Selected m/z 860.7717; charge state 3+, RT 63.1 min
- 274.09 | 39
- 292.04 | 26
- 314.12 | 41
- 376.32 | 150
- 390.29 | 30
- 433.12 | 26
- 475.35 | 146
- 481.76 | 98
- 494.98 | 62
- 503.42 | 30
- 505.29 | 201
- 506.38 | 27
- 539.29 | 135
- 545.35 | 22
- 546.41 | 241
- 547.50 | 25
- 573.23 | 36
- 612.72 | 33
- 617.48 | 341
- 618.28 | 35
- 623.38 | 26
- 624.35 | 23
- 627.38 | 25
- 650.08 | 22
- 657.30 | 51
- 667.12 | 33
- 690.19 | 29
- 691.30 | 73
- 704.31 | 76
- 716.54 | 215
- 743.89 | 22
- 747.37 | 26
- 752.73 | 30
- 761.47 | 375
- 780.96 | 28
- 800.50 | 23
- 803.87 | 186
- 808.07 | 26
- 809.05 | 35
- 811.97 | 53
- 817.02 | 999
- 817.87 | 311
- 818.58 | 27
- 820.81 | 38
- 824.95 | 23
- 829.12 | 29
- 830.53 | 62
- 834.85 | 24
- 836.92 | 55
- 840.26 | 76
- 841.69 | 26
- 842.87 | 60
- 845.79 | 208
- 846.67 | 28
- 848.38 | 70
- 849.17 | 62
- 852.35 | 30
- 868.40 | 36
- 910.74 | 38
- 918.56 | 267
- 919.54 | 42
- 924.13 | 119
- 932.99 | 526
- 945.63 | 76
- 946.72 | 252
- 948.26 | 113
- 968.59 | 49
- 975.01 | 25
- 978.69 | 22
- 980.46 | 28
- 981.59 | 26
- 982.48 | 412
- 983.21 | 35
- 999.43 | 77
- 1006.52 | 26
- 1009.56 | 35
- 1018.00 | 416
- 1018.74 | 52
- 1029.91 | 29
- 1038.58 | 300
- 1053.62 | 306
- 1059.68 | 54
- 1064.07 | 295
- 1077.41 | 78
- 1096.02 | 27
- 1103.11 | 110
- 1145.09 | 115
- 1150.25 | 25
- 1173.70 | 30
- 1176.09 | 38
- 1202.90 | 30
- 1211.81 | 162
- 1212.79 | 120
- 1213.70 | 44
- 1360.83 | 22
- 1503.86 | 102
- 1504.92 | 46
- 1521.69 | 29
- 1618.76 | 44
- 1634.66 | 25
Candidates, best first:
1. (tmt)-C(cam)DGERDDTTQNITEVAAVK(tmt) | 99%
PTMs: a TMT 6/10/11-plex tag on the N-terminus, carbamidomethylation on C1 and a TMT 6/10/11-plex tag on K19; Precursor error: +1.2 ppm; Intensity explained: 51%; Cleavages seen: 14 of 18; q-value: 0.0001; From protein: Little elongation complex subunit 1 (ICE1, Q9Y2F5); Organism: Homo sapiens; Observed mass: 2579.293 Da; Residues whose order the peaks leave open: G3-E4, R5-D6, T8-Q10
Peak labels: y1 (376.32); y2 (475.35); y3 (546.41); y4 (617.48); y5 (716.54); y7 (946.72); y8 (1059.68); y9 (1173.70); y12 (1503.86); y15 2+ (945.63); y17 2+ (1038.58); b1 (390.29); b2 (505.29); b4 (691.30); b6 2+ (481.76); b7 (1077.41); b7 2+ (539.29); b10 2+ (704.31); b11 (1521.69); b11 2+ (761.47); b13 2+ (868.40); b14 2+ (932.99); b15 2+ (982.48); b16 2+ (1018.00); b17 2+ (1053.62); b18 2+ (1103.11); b14-H2O 2+ (924.13); b2 isotope (506.38); y3 isotope (547.50); y4 isotope (618.28); y12 isotope (1504.92)

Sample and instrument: Organism: Homo sapiens. The sample: run type: fraction series; strain: Jurkat; material: cells; health: T-cell acute lymphoblastic leukemia cell line; time: 4 hours; tmt channels: vehicle (DMSO) x3, ALV1 1 µM, ALV2 1 µM; fraction: 8. Proteins were subjected to digestion with trypsin. Tandem mass spectra were obtained on Orbitrap Fusion Lumos by means of CID fragmentation. MS2 resolution: low (0.5 m/z tolerance).